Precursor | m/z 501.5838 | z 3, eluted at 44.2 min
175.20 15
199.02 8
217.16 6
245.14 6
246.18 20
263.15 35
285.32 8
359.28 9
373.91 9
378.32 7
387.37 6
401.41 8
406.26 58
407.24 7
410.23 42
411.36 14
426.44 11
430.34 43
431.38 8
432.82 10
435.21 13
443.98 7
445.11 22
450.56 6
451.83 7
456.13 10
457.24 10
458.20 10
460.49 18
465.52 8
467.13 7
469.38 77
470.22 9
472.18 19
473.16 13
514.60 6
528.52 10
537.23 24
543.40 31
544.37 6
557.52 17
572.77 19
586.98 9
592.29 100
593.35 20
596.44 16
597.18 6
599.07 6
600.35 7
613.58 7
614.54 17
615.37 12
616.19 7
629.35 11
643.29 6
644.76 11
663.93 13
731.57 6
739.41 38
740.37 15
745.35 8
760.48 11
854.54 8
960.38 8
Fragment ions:
| m/z | ion |
|---|---|
| 175.20 | y1 |
| 246.18 | y2 |
| 359.28 | y3 |
| 430.34 | y4 |
| 543.40 | y5 |
| 614.54 | y6 |
| 387.37 | b3 |
| 960.38 | b8 |
| 537.23 | b9++ |
| 572.77 | b10++ |
| 629.35 | b11++ |
| 528.52 | b9-H2O++ |
| 445.11 | y8++ or b7++ |
| 431.38 | y4 13C |
| 544.37 | y5 13C |
Match: DRDIDNC[Carbamidomethyl]ALALAR
Match probability: 99%
Molecular formula: C60H103N21O22S; Theoretical neutral mass: 1501.7307 Da; Matched intensity: 25%; Cleavages seen: 7 of 12; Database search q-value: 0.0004; Neutral mass: 1501.730 Da; Stretches of unproven order: D1-D3, I4-C7

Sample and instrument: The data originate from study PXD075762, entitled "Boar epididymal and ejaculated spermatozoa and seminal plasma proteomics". Taxon: Sus scrofa domesticus. Conditions of this sample: strain: Pietrain; material: ejaculated spermatozoa; health: mature fertile; fraction: gel band 3; extract: SDS extraction, SDS-PAGE in-gel tryptic digest. For digestion, trypsin was used. Fragmentation by CID; spectra measured on LTQ Orbitrap Velos. MS2 resolution: low (0.5 m/z tolerance).